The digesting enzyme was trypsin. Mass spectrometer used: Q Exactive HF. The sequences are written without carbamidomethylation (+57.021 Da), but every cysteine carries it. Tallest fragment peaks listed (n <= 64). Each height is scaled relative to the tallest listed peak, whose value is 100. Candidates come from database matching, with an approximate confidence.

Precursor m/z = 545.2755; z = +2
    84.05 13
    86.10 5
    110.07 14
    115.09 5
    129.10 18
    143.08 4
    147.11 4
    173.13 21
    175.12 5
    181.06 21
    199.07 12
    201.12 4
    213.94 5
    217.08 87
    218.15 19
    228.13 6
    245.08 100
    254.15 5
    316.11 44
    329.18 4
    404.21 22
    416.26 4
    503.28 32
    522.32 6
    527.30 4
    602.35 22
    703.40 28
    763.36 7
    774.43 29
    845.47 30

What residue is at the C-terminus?
Lysine, written K.

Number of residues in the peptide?
11 residues in total.

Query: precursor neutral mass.
1088.536 Da = 2 × (m/z − 1.00728).

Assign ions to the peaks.
147.11: y1
218.15: y2
404.21: y4
503.28: y5
602.35: y6
703.40: y7
774.43: y8
845.47: y9
245.08: b2
316.11: b3
129.10: y1-H2O
201.12: y2-NH3
329.18: y3-H2O
217.08: a2
115.09: internal-AA-CO
143.08: internal-AA
84.05: imm E-H2O

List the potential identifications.
1. DEAATVVGEAK | 99%